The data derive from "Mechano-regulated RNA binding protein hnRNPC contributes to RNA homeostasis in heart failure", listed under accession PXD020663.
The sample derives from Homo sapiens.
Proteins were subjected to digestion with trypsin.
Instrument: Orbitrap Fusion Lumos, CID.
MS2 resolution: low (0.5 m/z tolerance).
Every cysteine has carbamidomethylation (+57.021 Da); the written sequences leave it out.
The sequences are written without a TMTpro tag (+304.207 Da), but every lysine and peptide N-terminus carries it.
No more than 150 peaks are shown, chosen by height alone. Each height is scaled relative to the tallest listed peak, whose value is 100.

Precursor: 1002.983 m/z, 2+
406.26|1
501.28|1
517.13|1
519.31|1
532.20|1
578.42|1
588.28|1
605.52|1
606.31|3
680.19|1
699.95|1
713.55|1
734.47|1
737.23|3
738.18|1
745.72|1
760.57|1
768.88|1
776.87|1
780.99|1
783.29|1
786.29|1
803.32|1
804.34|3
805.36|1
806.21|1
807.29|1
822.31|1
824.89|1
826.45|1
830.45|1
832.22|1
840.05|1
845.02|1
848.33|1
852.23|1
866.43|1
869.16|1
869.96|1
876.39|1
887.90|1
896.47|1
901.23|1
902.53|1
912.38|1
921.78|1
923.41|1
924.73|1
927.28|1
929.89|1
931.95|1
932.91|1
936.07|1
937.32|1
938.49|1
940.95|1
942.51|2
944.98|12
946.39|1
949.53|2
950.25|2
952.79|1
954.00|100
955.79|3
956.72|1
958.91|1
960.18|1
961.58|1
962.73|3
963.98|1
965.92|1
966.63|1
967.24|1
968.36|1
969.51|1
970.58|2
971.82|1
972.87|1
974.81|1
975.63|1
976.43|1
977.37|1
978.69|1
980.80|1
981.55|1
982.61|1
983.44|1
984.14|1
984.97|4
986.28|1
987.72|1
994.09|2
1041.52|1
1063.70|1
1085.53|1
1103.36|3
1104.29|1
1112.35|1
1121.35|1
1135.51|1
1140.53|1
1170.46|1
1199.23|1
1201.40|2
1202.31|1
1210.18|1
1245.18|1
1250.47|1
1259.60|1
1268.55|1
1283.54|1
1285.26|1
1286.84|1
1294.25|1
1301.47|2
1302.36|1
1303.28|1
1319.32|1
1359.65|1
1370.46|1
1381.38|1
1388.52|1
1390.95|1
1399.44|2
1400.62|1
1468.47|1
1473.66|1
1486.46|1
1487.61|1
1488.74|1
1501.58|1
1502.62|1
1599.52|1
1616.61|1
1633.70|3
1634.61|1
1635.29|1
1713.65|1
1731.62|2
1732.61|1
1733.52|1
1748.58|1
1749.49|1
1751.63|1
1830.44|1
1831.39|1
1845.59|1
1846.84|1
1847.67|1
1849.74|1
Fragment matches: {"737.23": "y6", "1201.40": "y10", "606.31": "b3", "804.34": "b5", "1731.62": "b13", "1103.36": "y10-H3PO4", "970.58": "b7-H3PO4", "1633.70": "b13-H3PO4", "954.00": "precursor-H3PO4++", "994.09": "precursor-H2O++", "738.18": "y6 13C", "805.36": "b5 13C", "1104.29": "y10-H3PO4 13C", "1202.31": "y10 13C", "1634.61": "b13-H3PO4 13C", "1732.61": "b13 13C"}
Best hit: TLSPTPS[Phospho]AEGYQDVR (0.85)
Molecular formula: C77[13C]7H135N20[15N]2O32P | Calculated mass: 2003.9526 Da | Matched intensity: 61% | Backbone bonds with an ion: 4 of 14 | Order not fixed by the main ion series: T1-S3, P4-T5, P6-E9, G10-D13, V14-R15